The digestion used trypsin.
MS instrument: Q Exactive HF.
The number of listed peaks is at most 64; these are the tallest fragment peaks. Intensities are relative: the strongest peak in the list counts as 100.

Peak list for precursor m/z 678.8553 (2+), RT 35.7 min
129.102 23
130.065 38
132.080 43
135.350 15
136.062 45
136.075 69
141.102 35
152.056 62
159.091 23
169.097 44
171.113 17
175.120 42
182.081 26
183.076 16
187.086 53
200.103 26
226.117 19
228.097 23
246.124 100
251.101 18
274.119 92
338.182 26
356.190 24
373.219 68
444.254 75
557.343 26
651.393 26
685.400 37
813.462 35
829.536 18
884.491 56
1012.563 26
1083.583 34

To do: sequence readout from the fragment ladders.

A precursor at m/z 678.8553 with charge 2+ means a neutral mass of 1355.696 Da.

y ladder, starting at 19.018 for water plus a proton, read from the C-terminus:
y1 175.120: +156.102 = R
y3 373.219: +198.099 = maybe P + T; order not shown
y4 444.254: +71.035 = A
y5 557.343: +113.089 = L/I
y6 685.400: +128.057 = Q
y7 813.462: +128.062 = Q
y8 884.491: +71.029 = A
y9 1012.563: +128.072 = Q
y10 1083.583: +71.020 = A
Between the last y ion and the whole peptide (MH+): 273.12 = maybe C(+57.02) + L/I, or S + W; order not shown

What the steps support is (273.12 Da)AQAQQLA(198.099 Da)R; they leave the rest open. L stands for leucine or isoleucine, which have the same mass.

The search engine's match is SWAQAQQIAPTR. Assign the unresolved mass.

Gap 273.12 -> SW (273.111)
Gap 198.099 -> PT (198.100)
Peptide mass: 1355.695 Da (calculated).

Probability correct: 0.99
Annotated peaks:
int. AP-CO: 141.10
Imm-W: 159.09
int. AP: 169.10
y1+: 175.12
int. AQ: 200.10
a2+: 246.12
b2+: 274.12
y3-NH3+: 356.19
y3+: 373.22
y4+: 444.25
y5+: 557.34
y6+: 685.40
y7+: 813.46
y8+: 884.49
y9+: 1012.56
y10+: 1083.58